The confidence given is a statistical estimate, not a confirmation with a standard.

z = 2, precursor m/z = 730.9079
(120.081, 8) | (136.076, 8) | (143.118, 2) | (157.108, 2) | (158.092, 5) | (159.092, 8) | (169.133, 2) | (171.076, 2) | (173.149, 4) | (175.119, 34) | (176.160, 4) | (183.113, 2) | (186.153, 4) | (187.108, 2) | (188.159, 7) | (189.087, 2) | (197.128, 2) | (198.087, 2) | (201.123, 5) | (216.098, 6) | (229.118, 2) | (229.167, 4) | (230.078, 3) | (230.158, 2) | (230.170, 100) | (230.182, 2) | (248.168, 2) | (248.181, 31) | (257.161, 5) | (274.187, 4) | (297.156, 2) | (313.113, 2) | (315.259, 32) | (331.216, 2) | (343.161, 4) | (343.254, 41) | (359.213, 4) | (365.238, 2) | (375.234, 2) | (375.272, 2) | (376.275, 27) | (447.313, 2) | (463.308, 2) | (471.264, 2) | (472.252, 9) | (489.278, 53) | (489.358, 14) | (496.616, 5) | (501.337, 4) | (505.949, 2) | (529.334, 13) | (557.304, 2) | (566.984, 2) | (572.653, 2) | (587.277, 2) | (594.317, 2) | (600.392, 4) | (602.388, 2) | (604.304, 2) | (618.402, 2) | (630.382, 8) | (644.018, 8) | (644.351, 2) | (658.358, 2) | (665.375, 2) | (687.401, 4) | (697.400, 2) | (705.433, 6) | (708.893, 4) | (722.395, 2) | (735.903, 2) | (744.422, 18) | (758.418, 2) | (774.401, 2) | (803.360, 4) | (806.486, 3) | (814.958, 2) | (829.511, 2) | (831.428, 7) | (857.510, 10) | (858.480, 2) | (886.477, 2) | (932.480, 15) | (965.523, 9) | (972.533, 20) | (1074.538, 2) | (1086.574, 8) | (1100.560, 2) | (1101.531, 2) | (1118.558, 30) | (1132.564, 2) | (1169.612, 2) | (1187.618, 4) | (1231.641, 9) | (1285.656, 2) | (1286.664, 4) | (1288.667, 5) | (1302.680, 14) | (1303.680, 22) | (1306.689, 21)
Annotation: 175.119 y(1), 274.187 y(2), 375.234 y(3), 489.278 y(4), 604.304 y(5), 831.428 y(8), 932.480 y(9), 1118.558 y(10), 343.254 b(1), 529.334 b(2), 630.382 b(3), 687.401 b(4), 744.422 b(5), 857.510 b(6), 972.533 b(7), 1086.574 b(8), 1187.618 b(9), 157.108 y(1)-H2O, 158.092 y(1)-NH3, 257.161 y(2)-NH3, 471.264 y(4)-H2O, 472.252 y(4)-NH3, 587.277 y(5)-NH3, 1101.531 y(10)-NH3, 1169.612 b(9)-H2O, 315.259 a(1), 501.337 a(2), 602.388 a(3), 829.511 a(6), 722.395 precursor-NH3 2+, 183.113 internal-TV-H2O, 198.087 internal-NT-H2O, 201.123 internal-TV, 216.098 internal-NT, 229.118 internal-LD, 230.078 internal-DN, 343.161 internal-LDN, 159.092 imm W, 230.170 cleaved tag
Suggested sequence: (tmt)-LWTGGLDNTVR
Certainty: 99%
Mods: a TMT 6/10/11-plex tag on the N-terminus
Molecular formula: C62[13C]4H106N17[15N]O19
Calculated mass: 1459.7986 Da
Explained intensity: 61%
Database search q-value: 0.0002
Order not shown by the fragments: none

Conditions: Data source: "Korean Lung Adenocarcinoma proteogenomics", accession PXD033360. The sample was obtained from Homo sapiens. Experimental condition: material: lung tissue; clinical group: never-smoker lung adenocarcinoma without EGFR or ALK alteration; extract: tryptic peptides, high-pH reversed-phase fraction, global proteome; fraction: 17. The proteins underwent trypsin digestion. Recorded with HCD fragmentation (instrument: Q Exactive).